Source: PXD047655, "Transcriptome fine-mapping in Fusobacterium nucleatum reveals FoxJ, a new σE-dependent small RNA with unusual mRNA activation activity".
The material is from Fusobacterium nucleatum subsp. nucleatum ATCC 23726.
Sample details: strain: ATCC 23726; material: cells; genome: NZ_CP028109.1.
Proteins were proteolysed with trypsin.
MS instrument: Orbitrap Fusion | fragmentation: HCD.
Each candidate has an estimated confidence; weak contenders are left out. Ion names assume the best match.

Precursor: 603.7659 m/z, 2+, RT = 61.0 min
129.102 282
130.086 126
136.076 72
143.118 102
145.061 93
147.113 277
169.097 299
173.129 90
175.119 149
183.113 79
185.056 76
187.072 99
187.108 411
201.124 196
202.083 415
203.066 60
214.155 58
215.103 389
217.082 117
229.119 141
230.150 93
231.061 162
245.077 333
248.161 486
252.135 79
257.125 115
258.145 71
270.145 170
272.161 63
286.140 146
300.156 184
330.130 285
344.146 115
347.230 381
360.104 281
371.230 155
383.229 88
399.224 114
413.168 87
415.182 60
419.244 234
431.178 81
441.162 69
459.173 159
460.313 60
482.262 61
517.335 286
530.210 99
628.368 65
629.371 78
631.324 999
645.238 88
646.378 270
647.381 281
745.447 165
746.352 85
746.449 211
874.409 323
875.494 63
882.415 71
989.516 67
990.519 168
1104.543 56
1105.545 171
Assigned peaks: y1 175.12, y3 419.24, y5 631.32, y6 746.35, y8 874.41, b2 145.06, b3 202.08
Possible peptides: {"SGGMGADPDMLR": 0.99}
Modifications: none | Formula: C47H79N15O18S2 | Mass error: +0.3 ppm | Explained intensity: 21% | Bond coverage: 7 of 11 | Precursor neutral mass: 1205.517 Da
Apparently also in the isolation window: VDDEVEGIVTK (2+), giving y1 147.11, b2 215.10, y2 248.16, b3 330.13, y3 347.23, b4 459.17, y4 460.31, y5 517.34, y6 646.38, y7 745.45, y9 989.52, y10 1104.54